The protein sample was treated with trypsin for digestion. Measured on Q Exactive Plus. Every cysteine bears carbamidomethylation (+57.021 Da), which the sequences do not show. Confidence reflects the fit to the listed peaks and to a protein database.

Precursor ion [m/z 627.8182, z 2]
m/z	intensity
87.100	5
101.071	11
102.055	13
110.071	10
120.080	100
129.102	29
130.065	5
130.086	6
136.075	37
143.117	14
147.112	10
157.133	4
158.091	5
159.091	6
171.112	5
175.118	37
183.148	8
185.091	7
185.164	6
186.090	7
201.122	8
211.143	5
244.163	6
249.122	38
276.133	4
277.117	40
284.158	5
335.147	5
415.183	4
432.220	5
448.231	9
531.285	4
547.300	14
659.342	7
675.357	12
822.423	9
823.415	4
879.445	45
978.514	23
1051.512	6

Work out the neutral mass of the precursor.
By the relation M = (m/z − 1.00728) × 2, M is 1253.622 Da.

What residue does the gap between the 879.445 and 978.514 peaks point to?
The difference is 99.069, which corresponds to valine (V), residue mass 99.068.

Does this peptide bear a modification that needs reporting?
No modification to report.

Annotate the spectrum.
{"175.118": "y1", "335.147": "y2", "448.231": "y3", "547.300": "y4", "675.357": "y5", "822.423": "y6", "879.445": "y7", "978.514": "y8", "277.117": "b2", "158.091": "y1-NH3", "249.122": "a2", "276.133": "int FQ", "432.220": "int VGFQ", "101.071": "Q immonium", "102.055": "E immonium", "120.080": "F immonium"}

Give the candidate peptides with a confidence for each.
FEVGFQVLCR (0.99)

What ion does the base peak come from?
m/z 120.080: F immonium, the immonium ion of phenylalanine.

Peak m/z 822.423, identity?
The annotation at m/z 822.423 is y6, which stands for the last 6 residues (FQVLCR), charge 1+.

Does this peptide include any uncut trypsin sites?
Missed sites: 0.

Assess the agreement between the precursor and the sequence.
The calculated value is m/z 627.8186, and the resulting error is -0.7 ppm.